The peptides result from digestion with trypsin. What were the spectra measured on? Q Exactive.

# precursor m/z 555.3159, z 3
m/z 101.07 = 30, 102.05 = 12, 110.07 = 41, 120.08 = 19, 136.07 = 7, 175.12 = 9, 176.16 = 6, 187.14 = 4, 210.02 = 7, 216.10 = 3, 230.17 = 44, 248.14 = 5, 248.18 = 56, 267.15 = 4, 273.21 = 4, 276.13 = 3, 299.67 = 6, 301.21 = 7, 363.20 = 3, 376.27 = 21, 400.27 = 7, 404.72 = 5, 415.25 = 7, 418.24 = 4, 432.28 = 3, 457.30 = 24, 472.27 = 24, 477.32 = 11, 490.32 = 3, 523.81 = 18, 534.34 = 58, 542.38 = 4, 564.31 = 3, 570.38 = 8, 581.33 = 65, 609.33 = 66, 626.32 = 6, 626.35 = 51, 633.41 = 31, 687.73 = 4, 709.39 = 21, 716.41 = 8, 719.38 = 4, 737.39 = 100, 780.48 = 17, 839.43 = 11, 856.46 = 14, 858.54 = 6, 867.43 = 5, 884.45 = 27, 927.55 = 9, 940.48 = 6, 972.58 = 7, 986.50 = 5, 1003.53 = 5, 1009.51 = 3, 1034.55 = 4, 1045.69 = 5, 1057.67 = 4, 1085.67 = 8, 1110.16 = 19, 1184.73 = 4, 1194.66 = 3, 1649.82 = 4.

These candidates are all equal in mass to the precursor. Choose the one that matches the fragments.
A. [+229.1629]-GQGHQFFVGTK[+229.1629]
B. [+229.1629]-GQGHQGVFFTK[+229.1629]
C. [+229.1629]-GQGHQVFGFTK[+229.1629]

Answer: A ([+229.1629]-GQGHQFFVGTK[+229.1629]). b and y ions that find a matching peak: 11 for A, 7 for B and 7 for C.

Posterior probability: 0.99
Fragment matches: 101.07 [immonium Q], 110.07 [immonium H], 120.08 [immonium F], 230.17 [intact tag], 248.14 [QF-CO internal], 276.13 [QF internal], 376.27 [y1], 415.25 [b2], 472.27 [b3], 477.32 [y2], 534.34 [y3], 581.33 [a4], 609.33 [b4], 633.41 [y4], 709.39 [a5], 719.38 [b5-H2O], 737.39 [b5], 780.48 [y5], 856.46 [a6], 867.43 [b6-NH3], 884.45 [b6], 927.55 [y6]